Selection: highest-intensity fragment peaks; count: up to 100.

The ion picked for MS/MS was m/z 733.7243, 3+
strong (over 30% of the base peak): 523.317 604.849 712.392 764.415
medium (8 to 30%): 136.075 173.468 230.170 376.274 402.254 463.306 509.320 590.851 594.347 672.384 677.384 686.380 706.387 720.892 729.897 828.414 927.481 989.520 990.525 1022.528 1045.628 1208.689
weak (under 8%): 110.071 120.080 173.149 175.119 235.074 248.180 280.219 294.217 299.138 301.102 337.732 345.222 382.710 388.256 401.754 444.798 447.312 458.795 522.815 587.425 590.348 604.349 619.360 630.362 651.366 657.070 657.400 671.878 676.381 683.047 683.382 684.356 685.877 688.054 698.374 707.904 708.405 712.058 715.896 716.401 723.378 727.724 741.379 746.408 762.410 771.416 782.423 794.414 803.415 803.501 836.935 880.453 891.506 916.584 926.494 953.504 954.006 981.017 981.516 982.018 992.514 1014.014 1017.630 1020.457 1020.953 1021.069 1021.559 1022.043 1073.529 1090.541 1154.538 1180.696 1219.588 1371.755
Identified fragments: 376.27 [y1], 463.31 [y2], 594.35 [y3], 741.38 [y4], 828.41 [y5], 1154.54 [y7], 587.43 [b1], 294.22 [b1^2], 337.73 [b2^2], 803.50 [b3], 402.25 [b3^2], 916.58 [b4], 458.80 [b4^2], 1045.63 [b5], 523.32 [b5^2], 1208.69 [b6], 604.85 [b6^2], 1371.76 [b7], 686.38 [b7^2], 729.90 [b8^2], 803.42 [b9^2], 677.38 [y4-64], 723.38 [y4-18], 764.42 [y5-64], 927.48 [y6-64], 1090.54 [y7-64], 1219.59 [y8-64], 720.89 [b8-18^2], 794.41 [b9-18^2], 1017.63 [a5], 1180.70 [a6], 712.39 [parent-64^3], 727.72 [parent-18^3], 235.07 [int(SM[+15.9949])], 136.08 [imm(Y)], 230.17 [whole tag]
Best hit: [+229.1629]-K[+229.1629]SELEYYSM[+15.9949]MSK[+229.1629] (99%)
Theoretical neutral mass: 2198.1572 Da
Protein match: 60S ribosomal protein l30-like protein (CTHT_0063820, G0SEI0)
Measured neutral mass: 2198.151 Da

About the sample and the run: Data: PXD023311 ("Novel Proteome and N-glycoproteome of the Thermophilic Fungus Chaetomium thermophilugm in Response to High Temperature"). In terms of species, the sample is from Thermochaetoides thermophila. The sample: strain: CGMCC 3.17990; material: mycelium; medium: CCM medium; time: 3 days growth; temperature: 30, 50 and 55 °C mixed in one TMT set; fraction: 11. Digest: trypsin. Tandem mass spectra were obtained on Q Exactive Plus by means of HCD fragmentation.